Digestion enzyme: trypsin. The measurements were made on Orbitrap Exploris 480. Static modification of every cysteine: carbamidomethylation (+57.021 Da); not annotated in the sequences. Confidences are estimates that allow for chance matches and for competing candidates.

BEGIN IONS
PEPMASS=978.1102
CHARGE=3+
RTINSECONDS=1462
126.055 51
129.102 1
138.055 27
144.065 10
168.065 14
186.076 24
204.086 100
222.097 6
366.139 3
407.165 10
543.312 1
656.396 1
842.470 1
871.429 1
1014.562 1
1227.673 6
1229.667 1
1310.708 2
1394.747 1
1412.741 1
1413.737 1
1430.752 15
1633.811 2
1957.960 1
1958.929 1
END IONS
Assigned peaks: 543.31 [y5]; 656.40 [y6 +L]; 842.47 [y7 +W]; 1014.56 [y9 +TA]; 871.43 [b8]; 129.10 [y1-H2O]; 138.06 [HexNAc fragment oxonium]; 144.07 [HexNAc fragment oxonium]; 168.07 [HexNAc-2H2O oxonium]; 186.08 [HexNAc-H2O oxonium]; 204.09 [HexNAc oxonium]; 366.14 [HexHexNAc oxonium]; 1227.67 [Y0]; 1430.75 [Y1]
Interpretation: N(+1704.63)VTAWLGEPLK (90%)
PTMs: an N-glycan of composition HexNAc6Hex3 on N1 | Elemental formula: C123H198N20O61 | Calculated monoisotopic mass: 2931.3006 Da | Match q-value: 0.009 | Observed mass: 2931.309 Da | Residues whose order the peaks leave open: N1-V2, T3-A4, G7-E8, P9-K11